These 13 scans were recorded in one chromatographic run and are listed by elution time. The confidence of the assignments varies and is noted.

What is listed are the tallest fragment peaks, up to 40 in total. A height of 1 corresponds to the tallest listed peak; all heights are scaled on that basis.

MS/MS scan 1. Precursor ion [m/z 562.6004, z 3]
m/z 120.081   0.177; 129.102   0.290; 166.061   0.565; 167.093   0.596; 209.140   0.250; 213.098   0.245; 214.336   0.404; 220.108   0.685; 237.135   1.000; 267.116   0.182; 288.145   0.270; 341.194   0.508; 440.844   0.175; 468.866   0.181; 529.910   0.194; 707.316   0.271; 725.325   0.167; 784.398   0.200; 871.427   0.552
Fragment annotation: y2 +H[+57.0215]K at 341.194, y6 at 784.398, y7 +S at 871.427, b2 +VH at 237.135, y1-H2O at 129.102, a2 at 209.140, immonium F at 120.081
Proposed peptide: VHMYFHSGEEKH[+57.0215]K
ID confidence: 0.40

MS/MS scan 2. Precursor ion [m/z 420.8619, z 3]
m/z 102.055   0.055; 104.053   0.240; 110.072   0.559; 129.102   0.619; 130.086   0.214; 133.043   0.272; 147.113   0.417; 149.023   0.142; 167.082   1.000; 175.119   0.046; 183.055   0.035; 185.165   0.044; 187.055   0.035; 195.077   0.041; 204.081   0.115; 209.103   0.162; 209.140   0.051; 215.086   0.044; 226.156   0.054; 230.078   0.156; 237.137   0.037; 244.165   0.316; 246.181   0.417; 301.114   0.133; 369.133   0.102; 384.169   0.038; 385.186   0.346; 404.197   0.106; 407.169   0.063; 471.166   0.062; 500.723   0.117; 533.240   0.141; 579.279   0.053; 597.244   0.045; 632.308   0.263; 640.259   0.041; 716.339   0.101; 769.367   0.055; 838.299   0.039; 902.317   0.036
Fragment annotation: y1 +K at 147.113, y2 +P at 244.165, y3 +C[+57.0215] at 404.197, y4 +E at 533.240, y5 +V at 632.308, y6 +H at 769.367, y6²⁺ at 385.186, y8²⁺ +C[+57.0215]A at 500.723, y1-H2O at 129.102, y1-NH3 at 130.086, y2-H2O at 226.156, a1 at 102.055, int C[+57.0215]AH at 369.133, immonium H at 110.072, immonium C(cam) at 133.043
Proposed peptide: EKC[+57.0215]AHVEC[+57.0215]PK picked at isotope +3
ID confidence: 0.90

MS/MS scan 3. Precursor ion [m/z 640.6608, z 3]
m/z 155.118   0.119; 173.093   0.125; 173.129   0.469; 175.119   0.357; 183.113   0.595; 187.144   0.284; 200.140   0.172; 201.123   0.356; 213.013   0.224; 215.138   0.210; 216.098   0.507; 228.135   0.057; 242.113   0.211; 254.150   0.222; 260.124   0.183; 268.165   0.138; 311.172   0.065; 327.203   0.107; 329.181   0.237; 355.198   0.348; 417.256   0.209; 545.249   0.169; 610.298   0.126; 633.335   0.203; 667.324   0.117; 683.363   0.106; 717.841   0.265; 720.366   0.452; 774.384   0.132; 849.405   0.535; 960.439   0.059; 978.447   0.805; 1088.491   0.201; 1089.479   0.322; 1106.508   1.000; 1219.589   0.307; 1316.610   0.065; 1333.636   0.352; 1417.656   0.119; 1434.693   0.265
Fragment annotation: y1 +R at 175.119, y3 +NK at 417.256, y5 +SE at 633.335, y6 +S at 720.366, y7 +E at 849.405, y8 +E at 978.447, y9 +Q at 1106.508, y10 +I at 1219.589, y10²⁺ at 610.298, y11 +N at 1333.636, y11²⁺ at 667.324, y12 +T at 1434.693, y12²⁺ at 717.841, y13²⁺ +I at 774.384, b2 +LS at 201.123, y8-H2O at 960.439, y9-H2O at 1088.491, y9-NH3 at 1089.479, y9-NH3²⁺ at 545.249, y11-NH3 at 1316.610, y12-NH3 at 1417.656, b2-H2O at 183.113, b3-H2O at 254.150, b4-H2O at 355.198, b7-H2O at 683.363, a2 at 173.129, int AT at 173.093, int TI-CO at 187.144, int NI-CO at 200.140, int TI at 215.138, int TN at 216.098, int NI at 228.135, int SAT-H2O at 242.113, int SAT at 260.124, int ITN-H2O at 311.172, int ITN at 329.181
Proposed peptide: LSATITNIQEESSENKR
ID confidence: 0.75

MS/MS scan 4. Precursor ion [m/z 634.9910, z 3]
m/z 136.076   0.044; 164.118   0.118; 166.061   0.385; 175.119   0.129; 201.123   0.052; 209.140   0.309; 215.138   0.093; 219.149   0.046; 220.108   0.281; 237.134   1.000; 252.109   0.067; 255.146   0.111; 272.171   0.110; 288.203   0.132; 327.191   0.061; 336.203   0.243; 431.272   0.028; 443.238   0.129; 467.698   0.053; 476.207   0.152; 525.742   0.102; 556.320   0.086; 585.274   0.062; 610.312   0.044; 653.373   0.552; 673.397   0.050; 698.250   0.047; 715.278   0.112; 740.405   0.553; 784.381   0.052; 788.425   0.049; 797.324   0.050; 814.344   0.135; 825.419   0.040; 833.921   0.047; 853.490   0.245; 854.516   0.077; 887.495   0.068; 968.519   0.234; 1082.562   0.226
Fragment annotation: y1 +R at 175.119, y2 +P at 272.171, y4 +GN at 443.238, y5 +L at 556.320, y6 +P at 653.373, y6²⁺ at 327.191, y7 +S at 740.405, y8 +I at 853.490, y9 +D at 968.519, y10 +N at 1082.562, y11²⁺ +H at 610.312, y14²⁺ +FSN at 784.381, y15²⁺ +V at 833.921, b2 +VH at 237.134, b3 +V at 336.203, b9²⁺ at 525.742, y2-NH3 at 255.146, a2 at 209.140, int IS at 201.123, int NH at 252.109
Proposed peptide: VHVFSNHNDISPLGNPR
ID confidence: 0.75

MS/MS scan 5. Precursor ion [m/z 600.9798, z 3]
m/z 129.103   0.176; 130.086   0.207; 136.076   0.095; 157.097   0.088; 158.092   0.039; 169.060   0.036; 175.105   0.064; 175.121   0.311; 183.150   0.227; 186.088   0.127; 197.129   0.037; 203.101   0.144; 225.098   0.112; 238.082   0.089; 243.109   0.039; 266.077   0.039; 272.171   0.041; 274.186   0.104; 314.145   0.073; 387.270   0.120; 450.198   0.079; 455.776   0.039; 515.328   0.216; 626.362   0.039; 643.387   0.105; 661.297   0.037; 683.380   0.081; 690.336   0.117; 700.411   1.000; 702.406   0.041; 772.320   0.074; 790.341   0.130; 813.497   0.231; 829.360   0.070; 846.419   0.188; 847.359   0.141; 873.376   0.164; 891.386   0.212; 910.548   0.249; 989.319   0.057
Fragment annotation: y1 +R at 175.121, y2 +V at 274.186, y3 +L at 387.270, y4 +Q at 515.328, y5 +Q at 643.387, y6 +G at 700.411, y7 +I at 813.497, y8 +P at 910.548, y8²⁺ at 455.776, b2 +TT at 203.101, b6 at 661.297, b7 +E at 790.341, b8 +T at 891.386, y1-NH3 at 158.092, y5-NH3 at 626.362, y6-NH3 at 683.380, b7-H2O at 772.320, b8-H2O at 873.376, a2 at 175.105, int GQ at 186.088, int AH[+15.9949] at 225.098, int GQQ at 314.145
Proposed peptide: TTFAH[+15.9949]SETPIGQQLVR
ID confidence: 0.70

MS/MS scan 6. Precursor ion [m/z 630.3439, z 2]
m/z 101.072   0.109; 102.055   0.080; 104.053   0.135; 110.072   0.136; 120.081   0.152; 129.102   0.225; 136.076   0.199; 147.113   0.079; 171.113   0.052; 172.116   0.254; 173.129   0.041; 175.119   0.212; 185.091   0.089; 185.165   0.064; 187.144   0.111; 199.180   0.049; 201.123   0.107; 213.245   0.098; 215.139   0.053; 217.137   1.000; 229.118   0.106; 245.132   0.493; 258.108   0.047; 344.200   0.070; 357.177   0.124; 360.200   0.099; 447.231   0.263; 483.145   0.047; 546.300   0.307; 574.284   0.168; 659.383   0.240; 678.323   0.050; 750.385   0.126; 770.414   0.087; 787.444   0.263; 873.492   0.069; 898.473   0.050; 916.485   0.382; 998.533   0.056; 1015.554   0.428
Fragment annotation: y1 +R at 175.119, y3 +GQ at 360.200, y4 +S at 447.231, y5 +V at 546.300, y6 +I at 659.383, y7 +Q at 787.444, y8 +E at 916.485, y9 +V at 1015.554, b2 +MI at 245.132, b3 +V at 344.200, y7-NH3 at 770.414, y8-H2O at 898.473, y9-NH3 at 998.533, a2 at 217.137, int VE-CO at 201.123, int VE at 229.118, int EQ at 258.108, int VEQ at 357.177, immonium Q at 101.072, immonium E at 102.055, immonium M at 104.053
Proposed peptide: MIVEQIVSGQR
ID confidence: 0.75

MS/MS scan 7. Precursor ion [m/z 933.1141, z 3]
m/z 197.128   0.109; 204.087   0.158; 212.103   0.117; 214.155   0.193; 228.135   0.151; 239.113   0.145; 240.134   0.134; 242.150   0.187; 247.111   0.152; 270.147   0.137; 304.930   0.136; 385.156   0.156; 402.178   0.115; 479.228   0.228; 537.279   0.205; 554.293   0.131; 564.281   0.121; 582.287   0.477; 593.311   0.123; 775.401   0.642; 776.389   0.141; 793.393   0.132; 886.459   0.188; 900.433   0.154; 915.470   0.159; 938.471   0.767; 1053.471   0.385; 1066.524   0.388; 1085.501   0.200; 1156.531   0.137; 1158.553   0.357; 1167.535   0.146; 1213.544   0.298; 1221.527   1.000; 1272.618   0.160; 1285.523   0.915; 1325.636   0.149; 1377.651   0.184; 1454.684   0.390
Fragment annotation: y9 at 775.401, y10 +Y at 938.471, y11 +Q at 1066.524, y13 +C[+57.0215]V at 1325.636, y14 +E at 1454.684, b2 +QL at 242.150, b3 +C[+57.0215] at 402.178, b3-NH3 at 385.156, a2 at 214.155, int AGV at 228.135
Proposed peptide: QLC[+57.0215]WGDAGVNKIEC[+57.0215]VQYGSSAAGLGR picked at isotope +1
ID confidence: 0.90

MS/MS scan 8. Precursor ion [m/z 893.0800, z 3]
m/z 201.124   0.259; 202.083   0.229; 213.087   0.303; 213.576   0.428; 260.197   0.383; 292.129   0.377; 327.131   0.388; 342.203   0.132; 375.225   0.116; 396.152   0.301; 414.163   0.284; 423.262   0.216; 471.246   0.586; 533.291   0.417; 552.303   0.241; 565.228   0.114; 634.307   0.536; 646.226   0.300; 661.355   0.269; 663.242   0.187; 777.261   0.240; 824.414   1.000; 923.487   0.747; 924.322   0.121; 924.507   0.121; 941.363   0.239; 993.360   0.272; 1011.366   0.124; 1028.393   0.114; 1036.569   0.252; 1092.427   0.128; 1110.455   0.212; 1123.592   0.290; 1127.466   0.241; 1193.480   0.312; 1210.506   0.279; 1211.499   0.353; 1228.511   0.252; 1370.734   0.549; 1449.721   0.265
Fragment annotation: y2 +LK at 260.197, y3 +D at 375.225, y5 +SA at 533.291, y6 +Q at 661.355, y7 +Y at 824.414, y8 +V at 923.487, y9 +L at 1036.569, y10 +S at 1123.592, y13 +PDN at 1449.721, b7 at 663.242, b9 +MF at 941.363, b10 +S at 1028.393, b11 +V at 1127.466, b12 +T at 1228.511, b7-NH3 at 646.226, b8-NH3 at 777.261, b9-NH3 at 924.322, b10-NH3 at 1011.366, b12-H2O at 1210.506, b12-NH3 at 1211.499, int VT at 201.124, int NS at 202.083, int PD at 213.087, int YQ at 292.129, int PDN at 327.131, int PDNS at 414.163
Proposed peptide: QD[-18.0106]GGGEHMFSVTPDNSLVYQSADLK
ID confidence: 0.55
Alternatives: QDGGGE[-18.0106]HMFSVTPDNSLVYQSADLK 0.25
The peaks do not settle the modification site.

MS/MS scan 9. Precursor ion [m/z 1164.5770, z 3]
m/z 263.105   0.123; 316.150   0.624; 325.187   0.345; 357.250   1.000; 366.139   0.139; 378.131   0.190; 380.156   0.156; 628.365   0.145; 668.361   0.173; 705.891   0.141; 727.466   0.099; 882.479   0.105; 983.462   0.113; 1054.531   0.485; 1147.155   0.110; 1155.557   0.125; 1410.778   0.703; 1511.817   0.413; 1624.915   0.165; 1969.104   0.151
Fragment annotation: y3 +PLK at 357.250, y7 at 727.466, y13 at 1410.778, y13²⁺ at 705.891, y14 +T at 1511.817, y15 +L at 1624.915, b3 +SLD at 316.150, int PVQ at 325.187, int DFD at 378.131, int PVQTLE at 668.361
Proposed peptide: SLDFDSADSMEPVQTLELTPDDVKEGSLIPLK picked at isotope +2
ID confidence: 0.50
Alternatives: SLDFDSADSMEPVQ[+0.9840]TLELTPDDVKEGSLIPLK picked at isotope +1 0.10
Deamidation and a 13C precursor both add about 1 Da.

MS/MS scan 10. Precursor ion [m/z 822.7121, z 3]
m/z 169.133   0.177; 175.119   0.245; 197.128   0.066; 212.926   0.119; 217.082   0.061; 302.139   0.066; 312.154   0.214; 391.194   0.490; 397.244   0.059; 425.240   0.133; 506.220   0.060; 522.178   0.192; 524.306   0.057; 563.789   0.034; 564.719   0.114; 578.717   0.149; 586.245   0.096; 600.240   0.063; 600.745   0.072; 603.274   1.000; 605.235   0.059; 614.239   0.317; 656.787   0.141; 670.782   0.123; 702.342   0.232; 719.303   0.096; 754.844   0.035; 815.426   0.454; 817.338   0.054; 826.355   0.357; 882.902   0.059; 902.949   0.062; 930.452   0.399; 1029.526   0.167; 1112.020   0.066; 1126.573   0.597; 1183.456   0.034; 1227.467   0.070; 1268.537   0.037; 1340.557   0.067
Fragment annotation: y1 +R at 175.119, y3 +SE at 391.194, y4 +D at 506.220, y5 +P at 603.274, y5²⁺ at 302.139, y6 +V at 702.342, y7 +L at 815.426, y8 +D at 930.452, y9 +V at 1029.526, y10 +P at 1126.573, y10²⁺ at 563.789, y16²⁺ at 902.949, y20²⁺ at 1112.020, b12 at 1227.467, b13 +L at 1340.557, y5-NH3 at 586.245, int PV-CO at 169.133, int PV at 197.128, int ES at 217.082, int PVD at 312.154, int LPVD at 425.240, int PVDLV at 524.306
Proposed peptide: GGESDSETIELALPVDLVPDSER and a calcium ion in place of two protons (+37.947 Da), position not fixed by the fragments
ID confidence: 0.90

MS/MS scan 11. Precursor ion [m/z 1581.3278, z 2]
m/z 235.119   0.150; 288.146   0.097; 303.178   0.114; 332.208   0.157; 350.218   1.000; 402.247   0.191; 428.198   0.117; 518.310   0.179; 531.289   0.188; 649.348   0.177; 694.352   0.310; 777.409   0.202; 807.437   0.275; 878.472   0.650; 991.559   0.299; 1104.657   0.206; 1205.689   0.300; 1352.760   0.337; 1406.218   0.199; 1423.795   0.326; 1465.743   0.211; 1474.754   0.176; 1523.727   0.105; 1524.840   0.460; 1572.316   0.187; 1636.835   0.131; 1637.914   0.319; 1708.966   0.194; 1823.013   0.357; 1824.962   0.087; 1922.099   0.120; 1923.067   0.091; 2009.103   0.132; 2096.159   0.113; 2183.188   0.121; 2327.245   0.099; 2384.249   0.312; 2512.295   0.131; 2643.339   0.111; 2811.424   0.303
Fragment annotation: y2 +QR at 303.178, y3 +V at 402.247, y4 +E at 531.289, y5 +Y at 694.352, y6 +L at 807.437, y7 +A at 878.472, y8 +I at 991.559, y9 +L at 1104.657, y10 +T at 1205.689, y11 +F at 1352.760, y12 +A at 1423.795, y13 +T at 1524.840, y14 +L at 1637.914, y15 +A at 1708.966, y16 +N at 1823.013, y17 +V at 1922.099, y18 +S at 2009.103, y19 +S at 2096.159, y20 +S at 2183.188, y22 +GS at 2327.245, y23 +G at 2384.249, y24 +Q at 2512.295, y25 +M at 2643.339, y27 +PA at 2811.424, y27²⁺ at 1406.218, y28²⁺ +H at 1474.754, b3 +VIH at 350.218, b5 +PA at 518.310, b6 +M at 649.348, b7 +Q at 777.409, b16 at 1523.727, y28-H2O²⁺ at 1465.743, b3-H2O at 332.208, p-NH3²⁺ at 1572.316, int HP at 235.119, int PAMQ at 428.198
Proposed peptide: VIHPAMQGGSSSSVNALTAFTLIALYEVQR picked at isotope +1
ID confidence: 0.99

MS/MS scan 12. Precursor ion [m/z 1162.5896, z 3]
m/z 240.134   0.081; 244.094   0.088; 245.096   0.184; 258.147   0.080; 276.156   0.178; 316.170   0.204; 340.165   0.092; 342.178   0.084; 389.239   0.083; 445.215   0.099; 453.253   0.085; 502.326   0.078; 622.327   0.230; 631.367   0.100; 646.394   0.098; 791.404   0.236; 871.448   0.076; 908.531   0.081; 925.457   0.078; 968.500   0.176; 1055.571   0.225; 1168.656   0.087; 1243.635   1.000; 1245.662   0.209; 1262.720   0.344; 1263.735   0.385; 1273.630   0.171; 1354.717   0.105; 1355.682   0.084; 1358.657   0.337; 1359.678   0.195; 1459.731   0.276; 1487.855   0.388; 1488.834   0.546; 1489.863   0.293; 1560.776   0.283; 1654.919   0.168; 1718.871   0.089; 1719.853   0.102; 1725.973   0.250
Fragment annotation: y2 +EK at 276.156, y3 +I at 389.239, y4 +L at 502.326, y5 +E at 631.367, y6 +C[+57.0215] at 791.404, y10 at 1243.635, y10²⁺ at 622.327, y11 +D at 1358.657, y12 +T at 1459.731, y13 +T at 1560.776, b3 +LAM at 316.170, b10 at 1055.571, b11 +I at 1168.656, y2-H2O at 258.147, b9-NH3 at 925.457, int DQ at 244.094, int PNQ at 340.165, int NNL at 342.178, int AMLE at 445.215
Proposed peptide: LAMLEGVNNLIQGVDQASATTDPNQLC[+57.0215]ELIEK picked at isotope +1
ID confidence: 0.85

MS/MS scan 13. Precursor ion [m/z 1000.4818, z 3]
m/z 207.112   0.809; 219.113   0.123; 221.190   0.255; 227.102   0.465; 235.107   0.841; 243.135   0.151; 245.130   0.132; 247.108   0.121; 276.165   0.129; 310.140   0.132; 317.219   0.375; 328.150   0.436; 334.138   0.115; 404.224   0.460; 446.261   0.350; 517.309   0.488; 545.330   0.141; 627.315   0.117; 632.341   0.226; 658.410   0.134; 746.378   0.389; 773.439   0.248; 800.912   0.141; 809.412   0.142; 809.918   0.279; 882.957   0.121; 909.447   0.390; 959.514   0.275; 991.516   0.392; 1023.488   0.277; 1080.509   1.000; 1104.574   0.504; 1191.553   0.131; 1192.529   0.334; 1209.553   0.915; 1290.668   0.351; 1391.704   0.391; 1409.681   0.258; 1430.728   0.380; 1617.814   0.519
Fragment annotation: y2 +TR at 276.165, y3 +Q at 404.224, y4 +I at 517.309, y5 +D at 632.341, y6 +N at 746.378, y7 +Y at 909.447, y8 +N at 1023.488, y9 +G at 1080.509, y10 +E at 1209.553, y12 +SI at 1409.681, y10-H2O at 1191.553, y10-NH3 at 1192.529, int GEF at 334.138
Proposed peptide: MSTYLLTFAIGEFDSIEGNYNDIQTR picked at isotope +1
ID confidence: 0.90

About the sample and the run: Species of origin: Dreissena polymorpha. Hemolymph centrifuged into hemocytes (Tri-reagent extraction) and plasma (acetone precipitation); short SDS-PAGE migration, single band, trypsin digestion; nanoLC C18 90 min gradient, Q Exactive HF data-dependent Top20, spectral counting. Proteins were proteolysed with trypsin. Instrument used: Q Exactive HF.